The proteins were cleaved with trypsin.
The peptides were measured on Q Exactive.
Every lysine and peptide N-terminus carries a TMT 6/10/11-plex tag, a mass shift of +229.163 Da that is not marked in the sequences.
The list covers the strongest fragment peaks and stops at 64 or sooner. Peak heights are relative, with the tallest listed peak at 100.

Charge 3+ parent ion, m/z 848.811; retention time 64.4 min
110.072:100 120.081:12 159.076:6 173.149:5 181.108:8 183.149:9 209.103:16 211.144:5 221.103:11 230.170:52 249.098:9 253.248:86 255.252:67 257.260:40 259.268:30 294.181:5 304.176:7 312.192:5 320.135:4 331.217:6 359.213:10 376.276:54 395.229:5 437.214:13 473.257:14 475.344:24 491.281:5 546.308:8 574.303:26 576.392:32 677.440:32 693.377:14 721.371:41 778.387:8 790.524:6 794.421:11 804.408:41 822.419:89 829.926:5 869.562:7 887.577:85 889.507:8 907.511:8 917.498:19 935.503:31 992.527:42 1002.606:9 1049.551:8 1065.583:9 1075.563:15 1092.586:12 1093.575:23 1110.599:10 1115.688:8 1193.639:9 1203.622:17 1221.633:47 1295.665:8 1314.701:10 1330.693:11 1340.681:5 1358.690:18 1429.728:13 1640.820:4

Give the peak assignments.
[(376.276, "y1"), (475.344, "y2"), (576.392, "y3"), (677.440, "y4"), (790.524, "y5"), (887.577, "y6"), (1002.606, "y7"), (1115.688, "y8"), (359.213, "b1"), (473.257, "b2"), (574.303, "b3"), (721.371, "b4"), (822.419, "b5"), (935.503, "b6"), (992.527, "b7"), (1093.575, "b8"), (1221.633, "b9"), (1358.690, "b10"), (1429.728, "b11"), (869.562, "y6-H2O"), (804.408, "b5-H2O"), (917.498, "b6-H2O"), (1075.563, "b8-H2O"), (1203.622, "b9-H2O"), (1340.681, "b10-H2O"), (1640.820, "b13-NH3"), (331.217, "a1"), (546.308, "a3"), (693.377, "a4"), (794.421, "a5"), (907.511, "a6"), (1065.583, "a8"), (1193.639, "a9"), (1330.693, "a10"), (159.076, "internal GT"), (181.108, "internal HA-CO"), (183.149, "internal PL-CO"), (209.103, "internal HA"), (211.144, "internal PL"), (294.181, "internal PLT-H2O"), (312.192, "internal PLT"), (437.214, "internal HALD"), (110.072, "immonium H"), (120.081, "immonium F"), (230.170, "tag ion")]

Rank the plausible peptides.
ENTFTLGTQHALDPLTTVK
P(correct): 99%